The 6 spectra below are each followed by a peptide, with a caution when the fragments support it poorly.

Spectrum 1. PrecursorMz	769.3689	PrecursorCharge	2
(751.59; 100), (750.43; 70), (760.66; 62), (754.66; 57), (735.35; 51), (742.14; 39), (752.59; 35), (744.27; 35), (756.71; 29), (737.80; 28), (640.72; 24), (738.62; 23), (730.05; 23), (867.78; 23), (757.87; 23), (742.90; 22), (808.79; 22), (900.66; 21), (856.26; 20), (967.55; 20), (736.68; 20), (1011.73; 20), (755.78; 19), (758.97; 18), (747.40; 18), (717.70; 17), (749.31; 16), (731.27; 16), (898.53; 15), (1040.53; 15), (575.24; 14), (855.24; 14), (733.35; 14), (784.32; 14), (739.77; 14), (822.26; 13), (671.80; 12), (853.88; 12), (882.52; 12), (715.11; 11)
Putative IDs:
  FLEHINSGEGGSYK (prob. 90%)
Molecular formula: C68H100N18O23; Intensity explained: 22%; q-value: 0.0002
Ion assignments:
* 1011.73 = y10
* 575.24 = y11++
* 754.66 = b6
* 736.68 = b6-H2O
* 640.72 = b5 or y6
* 898.53 = y9 or b8
* 760.66 = prec-H2O++
* 755.78 = b6 iso1

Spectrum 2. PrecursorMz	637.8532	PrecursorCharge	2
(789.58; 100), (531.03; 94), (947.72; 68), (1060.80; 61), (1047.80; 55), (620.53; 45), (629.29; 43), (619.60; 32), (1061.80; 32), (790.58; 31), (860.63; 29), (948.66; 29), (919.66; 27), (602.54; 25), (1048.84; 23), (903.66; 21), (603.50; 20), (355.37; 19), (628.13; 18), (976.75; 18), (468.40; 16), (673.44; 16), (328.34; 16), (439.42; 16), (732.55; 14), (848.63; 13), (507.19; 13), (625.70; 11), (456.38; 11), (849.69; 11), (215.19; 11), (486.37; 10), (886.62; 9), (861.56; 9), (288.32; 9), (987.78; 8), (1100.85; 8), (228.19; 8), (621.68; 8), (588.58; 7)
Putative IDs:
  TIISAGEDTVIR (prob. 99%)
Molecular formula: C54H95N15O20; Intensity explained: 60%; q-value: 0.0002; Protein: Eukaryotic translation initiation factor 3 subunit I (TRIP1-1, D8SYB1); Location: 158-169
Ion assignments:
* 288.32 = y2
* 603.50 = y5
* 732.55 = y6
* 789.58 = y7
* 860.63 = y8
* 947.72 = y9
* 1060.80 = y10
* 531.03 = y10++
* 215.19 = b2
* 328.34 = b3
* 486.37 = b5
* 987.78 = b10
* 1100.85 = b11
* 468.40 = b5-H2O
* 629.29 = prec-H2O++
* 790.58 = y7 iso1
* 861.56 = y8 iso1
* 948.66 = y9 iso1
* 1061.80 = y10 iso1

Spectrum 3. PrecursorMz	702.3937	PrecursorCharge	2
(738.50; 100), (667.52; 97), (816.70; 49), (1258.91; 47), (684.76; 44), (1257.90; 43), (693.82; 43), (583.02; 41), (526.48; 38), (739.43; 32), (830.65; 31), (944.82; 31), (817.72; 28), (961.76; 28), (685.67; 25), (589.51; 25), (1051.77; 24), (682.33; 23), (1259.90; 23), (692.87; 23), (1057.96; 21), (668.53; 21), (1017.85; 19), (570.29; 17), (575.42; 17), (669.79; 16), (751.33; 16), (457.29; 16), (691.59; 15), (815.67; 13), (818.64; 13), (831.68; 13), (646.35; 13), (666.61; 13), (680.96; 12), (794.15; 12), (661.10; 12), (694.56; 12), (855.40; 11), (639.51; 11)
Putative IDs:
  [Gln->pyro-Glu]-QYISLNITELVK (prob. 90%)
Molecular formula: C65H106N14O20; Intensity explained: 22%; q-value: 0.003
Ion assignments:
* 589.51 = y5
* 816.70 = y7
* 815.67 = b7
* 1257.90 = b11
* 457.29 = b4-H2O
* 570.29 = b5-H2O
* 693.82 = prec-H2O++
* 817.72 = y7 iso1

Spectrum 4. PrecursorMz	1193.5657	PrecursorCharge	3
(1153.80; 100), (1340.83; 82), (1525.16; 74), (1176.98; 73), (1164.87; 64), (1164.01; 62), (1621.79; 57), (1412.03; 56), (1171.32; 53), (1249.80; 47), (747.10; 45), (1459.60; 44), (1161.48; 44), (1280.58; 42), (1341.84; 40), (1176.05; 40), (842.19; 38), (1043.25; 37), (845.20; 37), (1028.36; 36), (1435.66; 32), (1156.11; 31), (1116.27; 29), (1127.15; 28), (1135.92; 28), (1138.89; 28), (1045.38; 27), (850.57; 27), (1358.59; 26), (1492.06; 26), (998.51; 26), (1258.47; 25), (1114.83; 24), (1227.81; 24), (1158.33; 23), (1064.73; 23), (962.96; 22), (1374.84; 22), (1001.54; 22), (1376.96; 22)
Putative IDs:
  SPYFQSFEQIIALYDDGIELGQDVSSTNANEK (prob. 90%)
Molecular formula: C158H236N38O57; Intensity explained: 37%; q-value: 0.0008
Ion assignments:
* 850.57 = y8
* 1064.73 = y10
* 1249.80 = y12
* 1492.06 = y14
* 1028.36 = y19++
* 1176.98 = y22++
* 1435.66 = y26++
* 1114.83 = b9
* 1227.81 = b10
* 1340.83 = b11
* 1412.03 = b12
* 1525.16 = b13
* 1258.47 = b22++
* 1341.84 = b11 iso1

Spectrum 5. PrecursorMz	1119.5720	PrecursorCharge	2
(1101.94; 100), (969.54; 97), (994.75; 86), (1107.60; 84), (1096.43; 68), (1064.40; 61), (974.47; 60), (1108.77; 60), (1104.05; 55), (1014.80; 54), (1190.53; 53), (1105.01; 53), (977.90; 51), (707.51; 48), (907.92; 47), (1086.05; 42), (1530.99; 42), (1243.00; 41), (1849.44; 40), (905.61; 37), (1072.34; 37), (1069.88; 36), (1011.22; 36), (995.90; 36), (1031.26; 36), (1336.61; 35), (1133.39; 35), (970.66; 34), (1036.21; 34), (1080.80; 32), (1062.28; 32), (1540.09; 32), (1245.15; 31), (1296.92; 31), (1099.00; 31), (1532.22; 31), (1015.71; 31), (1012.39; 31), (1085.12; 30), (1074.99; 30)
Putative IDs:
  EIM[Oxidation]PVLMSTLISSLASSSAER (prob. 60%)
  EIMPVLM[Oxidation]STLISSLASSSAER (prob. 30%)
Ion assignments under the best match:
* 707.51 = y7
* 907.92 = y9
* 994.75 = y10
* 1107.60 = y11
* 1540.09 = y15
* 1849.44 = y18
* 995.90 = y10 iso1
* 1108.77 = y11 iso1

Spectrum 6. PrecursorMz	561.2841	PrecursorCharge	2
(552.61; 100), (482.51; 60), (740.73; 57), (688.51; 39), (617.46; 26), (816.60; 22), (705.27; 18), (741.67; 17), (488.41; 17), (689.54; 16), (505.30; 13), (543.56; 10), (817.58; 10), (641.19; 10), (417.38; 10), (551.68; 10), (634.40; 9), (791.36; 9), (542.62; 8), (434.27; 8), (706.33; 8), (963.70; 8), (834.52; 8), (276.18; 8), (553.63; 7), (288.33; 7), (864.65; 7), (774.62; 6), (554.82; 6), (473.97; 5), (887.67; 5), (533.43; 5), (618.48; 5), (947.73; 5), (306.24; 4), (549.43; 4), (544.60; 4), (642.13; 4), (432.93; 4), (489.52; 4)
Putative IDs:
  SAFQAEAELR (prob. 99%)
Molecular formula: C48H76N14O17; Intensity explained: 61%; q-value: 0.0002; Protein: Uncharacterized protein (SELMODRAFT_425597, D8STM0); Location: 789-798
Ion assignments:
* 417.38 = y3
* 488.41 = y4
* 617.46 = y5
* 688.51 = y6
* 816.60 = y7
* 963.70 = y8
* 482.51 = y8++
* 306.24 = b3
* 434.27 = b4
* 505.30 = b5
* 634.40 = b6
* 834.52 = b8
* 552.61 = prec-H2O++
* 489.52 = y4 iso1
* 618.48 = y5 iso1
* 689.54 = y6 iso1
* 817.58 = y7 iso1

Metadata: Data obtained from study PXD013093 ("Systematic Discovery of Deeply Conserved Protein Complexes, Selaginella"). organism=Selaginella moellendorffii. The proteins had been digested by trypsin. Instrument used: Orbitrap Fusion Lumos. Fragment masses are of low resolution, good to about 0.5 m/z.